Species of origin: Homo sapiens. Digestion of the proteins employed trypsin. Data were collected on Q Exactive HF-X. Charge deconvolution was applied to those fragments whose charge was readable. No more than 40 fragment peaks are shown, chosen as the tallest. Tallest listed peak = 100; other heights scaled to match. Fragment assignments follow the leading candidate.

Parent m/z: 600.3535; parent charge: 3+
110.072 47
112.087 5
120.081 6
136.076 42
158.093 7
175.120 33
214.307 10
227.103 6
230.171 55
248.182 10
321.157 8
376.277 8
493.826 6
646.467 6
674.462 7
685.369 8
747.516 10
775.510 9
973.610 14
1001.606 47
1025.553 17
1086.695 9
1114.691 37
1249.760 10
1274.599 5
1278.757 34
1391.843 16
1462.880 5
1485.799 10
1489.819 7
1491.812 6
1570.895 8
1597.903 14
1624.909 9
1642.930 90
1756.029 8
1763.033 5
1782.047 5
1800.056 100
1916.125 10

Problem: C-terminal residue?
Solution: R = arginine.

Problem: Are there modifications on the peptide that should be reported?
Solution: Yes, this peptide carries a TMT 6/10/11-plex tag on the N-terminus and a TMT 6/10/11-plex tag on K2.

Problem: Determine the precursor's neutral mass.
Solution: Mass (neutral) 1798.039 Da, computed as (m/z − 1.00728) × 3.

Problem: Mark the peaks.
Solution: 175.120 [y1 +R]; 685.369 [y5]; 674.462 [b2 +[+229.1629]-SK[+229.1629]]; 775.510 [b3 +T]; 1001.606 [b5 +PE]; 1114.691 [b6 +I]; 158.093 [y1-NH3]; 321.157 [y2-NH3]; 646.467 [a2]; 747.516 [a3]; 973.610 [a5]; 1086.695 [a6]; 112.087 [imm R-NH3]; 136.076 [imm Y]; 230.171 [intact tag]

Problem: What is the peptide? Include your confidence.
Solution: [+229.1629]-SK[+229.1629]TPEIYLAYR, confident, 99%

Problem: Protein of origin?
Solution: SWI/SNF complex subunit SMARCC1 (SMARCC1, Q92922), residues 481 to 491; it is shared, with other genes numbering 1.

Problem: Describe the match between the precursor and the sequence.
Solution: Compared with the calculated m/z (600.3538), the error amounts to -0.4 ppm.